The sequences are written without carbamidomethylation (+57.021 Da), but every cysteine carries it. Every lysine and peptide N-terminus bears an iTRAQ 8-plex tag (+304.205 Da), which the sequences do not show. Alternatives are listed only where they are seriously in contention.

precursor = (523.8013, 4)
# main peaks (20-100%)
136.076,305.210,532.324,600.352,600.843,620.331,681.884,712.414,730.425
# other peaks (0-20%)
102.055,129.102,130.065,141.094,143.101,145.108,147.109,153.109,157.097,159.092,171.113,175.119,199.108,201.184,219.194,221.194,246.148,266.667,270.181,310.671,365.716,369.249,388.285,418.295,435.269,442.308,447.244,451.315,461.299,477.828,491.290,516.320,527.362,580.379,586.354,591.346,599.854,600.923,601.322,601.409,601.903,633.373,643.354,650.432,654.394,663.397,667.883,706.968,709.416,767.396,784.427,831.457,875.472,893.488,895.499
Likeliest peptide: WEFKYPTPFLR
Reliability: 99%
Molecular formula: C89[13C]14H150N22[15N]2O22; Theoretical neutral mass: 2091.1767 Da; Matched intensity: 60%; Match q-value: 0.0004; Source protein: proline--tRNA ligase (PTTT1_LOCUS33658, A0A8J9SD22); Organism: Phaeodactylum tricornutum
Interpreted peaks: immonium E 102.055, immonium Y 136.076, immonium W 159.092, int(PT-CO) 171.113, y1 175.119, int(PT) 199.108, y4++ 266.667, tag ion 305.210, y6++ 365.716, y3 435.269, y7++ 447.244, b1 491.290, y4 532.324, int(FK) 580.379, b4-H2O++ 591.346, b4++ 600.352, b2 620.331, y5 633.373, y8-H2O++ 654.394, y8++ 663.397, b5++ 681.884, int(EFK) 709.416, y6-H2O 712.414, y6 730.425, b3 767.396, y7-H2O 875.472, y7 893.488

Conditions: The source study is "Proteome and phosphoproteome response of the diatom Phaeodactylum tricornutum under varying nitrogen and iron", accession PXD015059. Taxonomy: Phaeodactylum tricornutum. Sample conditions: material: cells. The digest was prepared with trypsin. Instrument | LTQ Orbitrap Velos.